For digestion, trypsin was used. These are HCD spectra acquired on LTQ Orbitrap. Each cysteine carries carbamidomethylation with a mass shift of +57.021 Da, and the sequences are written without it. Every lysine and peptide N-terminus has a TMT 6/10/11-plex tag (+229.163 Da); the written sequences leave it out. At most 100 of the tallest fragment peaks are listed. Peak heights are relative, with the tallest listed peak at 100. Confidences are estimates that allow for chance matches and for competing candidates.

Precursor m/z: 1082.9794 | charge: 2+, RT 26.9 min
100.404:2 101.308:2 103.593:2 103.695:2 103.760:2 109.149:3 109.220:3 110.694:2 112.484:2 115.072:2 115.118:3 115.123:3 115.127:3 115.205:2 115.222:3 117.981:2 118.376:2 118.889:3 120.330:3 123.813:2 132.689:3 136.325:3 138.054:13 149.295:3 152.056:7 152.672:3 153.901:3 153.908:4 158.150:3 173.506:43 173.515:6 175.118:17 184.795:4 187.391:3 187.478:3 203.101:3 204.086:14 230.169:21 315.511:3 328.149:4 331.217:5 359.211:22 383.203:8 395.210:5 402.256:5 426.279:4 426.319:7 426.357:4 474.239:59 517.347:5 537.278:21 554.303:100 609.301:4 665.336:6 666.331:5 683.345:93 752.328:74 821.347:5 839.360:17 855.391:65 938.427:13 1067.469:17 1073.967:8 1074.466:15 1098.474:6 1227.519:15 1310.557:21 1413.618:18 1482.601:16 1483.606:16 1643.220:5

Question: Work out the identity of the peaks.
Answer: 554.303 = y5; 683.345 = y6; 752.328 = b4; 855.391 = y8; 474.239 = b2; 359.211 = b1; 1310.557 = b9; 230.169 = whole tag; 537.278 = y5-NH3; 1413.618 = y13; 175.118 = y1; 1067.469 = b7; 839.360 = b5; 1483.606 = b11 isotope; 1482.601 = b11; 1227.519 = y11; 1074.466 = prec-NH3++; 938.427 = b6; 1073.967 = prec-H2O++; 383.203 = y3-NH3; 665.336 = y6-H2O; 1098.474 = y10; 331.217 = a1; 821.347 = b5-H2O; 609.301 = a3

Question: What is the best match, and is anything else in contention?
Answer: EDYDSVEQDGDEPGPQR
How sure: 99%

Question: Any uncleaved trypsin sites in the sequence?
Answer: Count: 0.

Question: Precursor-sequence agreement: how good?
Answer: The theoretical m/z is 1082.9770, which gives an error of +2.2 ppm.

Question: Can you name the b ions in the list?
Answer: b1, b2, b4, b5, b6, b7, b9 and b11.